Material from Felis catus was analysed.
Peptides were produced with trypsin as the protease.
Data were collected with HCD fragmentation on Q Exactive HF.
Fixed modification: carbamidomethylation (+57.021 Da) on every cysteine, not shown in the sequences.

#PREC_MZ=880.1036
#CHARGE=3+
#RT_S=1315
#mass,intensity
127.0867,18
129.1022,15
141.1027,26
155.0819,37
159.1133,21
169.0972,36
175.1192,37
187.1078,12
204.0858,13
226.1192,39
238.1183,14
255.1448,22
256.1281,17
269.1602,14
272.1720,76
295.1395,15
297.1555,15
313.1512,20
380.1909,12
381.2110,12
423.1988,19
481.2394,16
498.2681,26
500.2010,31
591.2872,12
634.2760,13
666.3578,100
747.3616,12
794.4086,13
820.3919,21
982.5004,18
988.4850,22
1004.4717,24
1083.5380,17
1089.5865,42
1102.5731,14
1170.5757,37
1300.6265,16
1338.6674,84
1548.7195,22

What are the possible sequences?
GPAATPSHTPAPSQPASTTSQPAPEPR (99%)

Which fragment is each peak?
a2 = 127.0867, PA-CO internal = 141.1027, b2 = 155.0819, PA internal = 169.0972, y1 = 175.1192, b3 = 226.1192, APS-H2O internal = 238.1183, y2-NH3 = 255.1448, APS internal = 256.1281, a4 = 269.1602, y2 = 272.1720, PSQ-H2O internal = 295.1395, b4 = 297.1555, PSQ internal = 313.1512, b5-H2O = 380.1909, TPSH internal = 423.1988, y4-NH3 = 481.2394, y4 = 498.2681, PSHTPA internal = 591.2872, y6 = 666.3578, y7 = 794.4086, b9 = 820.3919, y9 = 982.5004, b11 = 988.4850, y10 = 1083.5380, y11 = 1170.5757, b14 = 1300.6265, y13 = 1338.6674

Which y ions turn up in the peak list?
y1, y2, y4, y6, y7, y9, y10, y11 and y13.

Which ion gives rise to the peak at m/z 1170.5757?
At m/z 1170.5757 the ion is y11, which denotes the last 11 residues (STTSQPAPEPR), charge 1+.